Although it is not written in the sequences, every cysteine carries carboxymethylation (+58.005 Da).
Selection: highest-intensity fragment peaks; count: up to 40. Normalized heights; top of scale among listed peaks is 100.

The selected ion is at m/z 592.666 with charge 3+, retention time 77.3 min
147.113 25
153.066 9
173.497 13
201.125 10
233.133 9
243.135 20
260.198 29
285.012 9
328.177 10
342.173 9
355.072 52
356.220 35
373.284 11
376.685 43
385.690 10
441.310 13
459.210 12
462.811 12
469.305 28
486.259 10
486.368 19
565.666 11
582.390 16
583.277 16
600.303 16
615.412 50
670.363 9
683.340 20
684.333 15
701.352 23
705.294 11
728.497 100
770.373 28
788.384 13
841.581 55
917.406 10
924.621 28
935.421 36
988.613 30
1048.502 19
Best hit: KEVENTSM[+15.9949]ILELIIK
Assignment confidence: 99%
Modifications: oxidation on M8
Share of listed intensity explained: 73%
Cleavages seen: 11 of 14
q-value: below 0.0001
Protein's organism: Mus musculus
Neutral mass: 1774.976 Da
Interpreted peaks:
147.113,y1
260.198,y2
373.284,y3
486.368,y4
615.412,y5
728.497,y6
841.581,y7
988.613,y8
486.259,b4
600.303,b5
701.352,b6
788.384,b7
935.421,b8
1048.502,b9
924.621,y8-CH4SO
583.277,b5-NH3
683.340,b6-H2O
342.173,b6-H2O 2+
770.373,b7-H2O
385.690,b7-H2O 2+
917.406,b8-H2O
459.210,b8-H2O 2+
243.135,int. LE
356.220,int. ILE
469.305,int. ILEL

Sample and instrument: This sample is of Mus musculus origin. Digestion enzyme: trypsin. The mass spectrometer was Orbitrap Fusion.